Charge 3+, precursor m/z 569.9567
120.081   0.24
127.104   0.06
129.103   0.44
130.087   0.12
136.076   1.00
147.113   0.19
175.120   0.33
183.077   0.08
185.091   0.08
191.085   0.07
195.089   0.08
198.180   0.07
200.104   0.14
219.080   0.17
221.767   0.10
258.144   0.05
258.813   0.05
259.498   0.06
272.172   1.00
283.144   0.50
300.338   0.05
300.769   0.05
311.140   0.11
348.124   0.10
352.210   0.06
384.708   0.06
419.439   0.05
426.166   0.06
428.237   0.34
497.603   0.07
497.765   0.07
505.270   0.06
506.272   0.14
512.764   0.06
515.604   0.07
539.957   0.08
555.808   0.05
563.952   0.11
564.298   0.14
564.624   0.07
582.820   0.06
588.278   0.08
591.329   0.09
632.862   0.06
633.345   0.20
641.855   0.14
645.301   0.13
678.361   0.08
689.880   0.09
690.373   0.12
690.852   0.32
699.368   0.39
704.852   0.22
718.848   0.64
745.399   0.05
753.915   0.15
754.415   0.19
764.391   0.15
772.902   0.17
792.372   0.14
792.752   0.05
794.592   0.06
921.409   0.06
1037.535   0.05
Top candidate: YFDTAVSRPGRGEPR
Conf.: almost certain
Close rivals: none close
Modifications: none
Elemental formula: C74H114N24O23
Mass error: -0.3 ppm
Matched intensity: 61%
Bonds covered: 9 of 14
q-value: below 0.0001
Neutral mass: 1706.848 Da
Residues the ladder does not order: S7-R8, P9-E13
Ion assignments: 272.172 y2, 136.076 Y immonium, 718.848 b13^2, 283.144 a2, 699.368 y13^2, 428.237 y12^3, 175.120 y1, 690.852 y13-NH3^2, 120.081 F immonium, 633.345 y12-NH3^2, 772.902 y14^2, 764.391 y14-NH3^2, 506.272 y9^2, 641.855 y12^2, 311.140 b2, 563.952 precursor-H2O^3, 591.329 y11^2, 497.765 y9-NH3^2, 515.604 y14^3, 384.708 y7^2, 426.166 b3, 582.820 y11-NH3^2, 555.808 y10^2, 258.144 AVS internal

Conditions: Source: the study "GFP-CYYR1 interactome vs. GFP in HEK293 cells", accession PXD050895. The sample material stems from Homo sapiens. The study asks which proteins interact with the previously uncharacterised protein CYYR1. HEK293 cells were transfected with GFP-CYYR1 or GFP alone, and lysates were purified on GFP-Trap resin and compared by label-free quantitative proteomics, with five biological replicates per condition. Peptides were generated by digestion with trypsin. How were the spectra acquired? On Q Exactive HF-X, using HCD.